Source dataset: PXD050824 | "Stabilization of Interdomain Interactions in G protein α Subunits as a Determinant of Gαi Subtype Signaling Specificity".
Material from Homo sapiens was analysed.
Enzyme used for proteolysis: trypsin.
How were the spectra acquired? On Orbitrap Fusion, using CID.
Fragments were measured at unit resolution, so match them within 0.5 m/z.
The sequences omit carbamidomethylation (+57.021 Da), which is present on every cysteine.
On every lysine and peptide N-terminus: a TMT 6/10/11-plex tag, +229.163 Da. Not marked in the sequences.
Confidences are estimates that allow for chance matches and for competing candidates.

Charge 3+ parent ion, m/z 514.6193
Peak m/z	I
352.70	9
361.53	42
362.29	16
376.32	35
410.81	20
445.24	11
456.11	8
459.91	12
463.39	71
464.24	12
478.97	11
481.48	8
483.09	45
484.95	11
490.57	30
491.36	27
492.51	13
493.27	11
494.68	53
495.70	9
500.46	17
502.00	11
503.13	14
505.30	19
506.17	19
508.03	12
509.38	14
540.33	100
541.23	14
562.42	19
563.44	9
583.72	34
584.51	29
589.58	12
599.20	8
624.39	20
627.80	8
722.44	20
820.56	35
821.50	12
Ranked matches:
1. GSSYPVCVSK (very high, 99%)
Elemental formula: C62[13C]8H114N14[15N]2O20S | Monoisotopic mass: 1540.8325 Da | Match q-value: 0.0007 | Source protein: 2'-5'-oligoadenylate synthase 1 (OAS1, P00973) | Location: 48-57 | Species: Homo sapiens | Precursor neutral mass: 1540.836 Da | Order not fixed by the main ion series: G1-Y4
What each peak is: 376.32 y1, 463.39 y2, 562.42 y3, 722.44 y4, 459.91 y6++, 624.39 b4, 361.53 b5++, 820.56 b6, 410.81 b6++, 490.57 b7++, 540.33 b8++, 583.72 b9++, 464.24 y2 iso1, 563.44 y3 iso1